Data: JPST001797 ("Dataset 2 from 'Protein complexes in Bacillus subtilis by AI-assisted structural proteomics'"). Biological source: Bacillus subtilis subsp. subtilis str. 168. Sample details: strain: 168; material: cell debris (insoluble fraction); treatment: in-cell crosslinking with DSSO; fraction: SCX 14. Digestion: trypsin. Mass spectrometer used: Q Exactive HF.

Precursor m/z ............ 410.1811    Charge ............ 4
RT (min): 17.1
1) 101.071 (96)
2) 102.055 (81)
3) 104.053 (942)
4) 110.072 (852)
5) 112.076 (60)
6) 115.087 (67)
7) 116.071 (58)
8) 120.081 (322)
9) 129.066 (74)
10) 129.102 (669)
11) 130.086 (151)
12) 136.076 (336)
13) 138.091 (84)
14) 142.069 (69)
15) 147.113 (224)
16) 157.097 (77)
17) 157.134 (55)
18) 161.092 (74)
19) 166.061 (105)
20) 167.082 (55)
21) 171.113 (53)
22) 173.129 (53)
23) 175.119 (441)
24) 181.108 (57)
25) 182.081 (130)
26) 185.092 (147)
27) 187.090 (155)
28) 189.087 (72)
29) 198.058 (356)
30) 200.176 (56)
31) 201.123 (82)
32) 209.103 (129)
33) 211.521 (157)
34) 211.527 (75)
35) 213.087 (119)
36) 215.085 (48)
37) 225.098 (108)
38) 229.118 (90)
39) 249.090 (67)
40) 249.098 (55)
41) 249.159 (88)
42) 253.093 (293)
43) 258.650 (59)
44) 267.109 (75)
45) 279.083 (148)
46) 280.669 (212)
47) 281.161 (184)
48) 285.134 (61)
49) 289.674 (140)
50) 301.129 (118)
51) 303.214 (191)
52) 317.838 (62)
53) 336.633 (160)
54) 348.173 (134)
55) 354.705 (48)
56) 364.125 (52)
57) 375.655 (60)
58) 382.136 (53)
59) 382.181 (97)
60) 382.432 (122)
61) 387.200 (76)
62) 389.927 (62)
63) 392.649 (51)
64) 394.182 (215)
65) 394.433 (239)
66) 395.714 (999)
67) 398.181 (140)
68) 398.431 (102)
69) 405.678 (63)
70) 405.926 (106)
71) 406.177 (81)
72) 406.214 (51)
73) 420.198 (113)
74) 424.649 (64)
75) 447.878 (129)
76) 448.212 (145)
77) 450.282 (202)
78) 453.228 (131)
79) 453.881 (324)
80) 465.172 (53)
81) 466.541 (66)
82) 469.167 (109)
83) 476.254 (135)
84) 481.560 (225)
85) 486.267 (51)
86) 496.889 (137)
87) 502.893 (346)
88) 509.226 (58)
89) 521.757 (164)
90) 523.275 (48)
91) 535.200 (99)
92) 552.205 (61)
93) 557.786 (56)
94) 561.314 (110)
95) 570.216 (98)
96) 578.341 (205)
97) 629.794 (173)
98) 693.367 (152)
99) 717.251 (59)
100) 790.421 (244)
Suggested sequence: M(+15.99)MTSEHDPDQFKR [55%] or MM(+15.99)TSEHDPDQFKR [40%]
Protein: Putative enoyl-CoA hydratase/isomerase YhaR (yhaR, O07533)
Location: 66-78
Taxon: Bacillus subtilis
Precursor neutral mass: 1636.695 Da
Ions assigned (first sequence): imm Q 101.07, imm E 102.06, imm M 104.05, imm H 110.07, imm F 120.08, int TS-CO 161.09, y(1) 175.12, int DP-CO 185.09, int TS 189.09, int DP 213.09, b(2)-CH4SO 215.09, int HD-CO 225.10, int EH-H2O 249.10, int HD 253.09, int EH 267.11, b(2) 279.08, y(4)-NH3++ 281.16, y(4)++ 289.67, y(2) 303.21, y(8)+++ 348.17, int EHD-H2O 364.13, int EHD 382.14, y(6)-NH3++ 387.20, prec-CH4SO++++ 394.18, prec-CH4SO++++ M+1 394.43, y(6)++ 395.71, prec-H2O++++ 405.68, prec-NH3++++ 405.93, prec-NH3++++ M+1 406.18, y(10)+++ 420.20, b(7)++ 424.65, y(3) 450.28, y(7)++ 453.23, y(11)+++ 453.88, int HDPD 465.17, int SEHD 469.17, y(8)++ 521.76, y(4)-NH3 561.31, y(4) 578.34, y(10)++ 629.79, y(5) 693.37, y(6) 790.42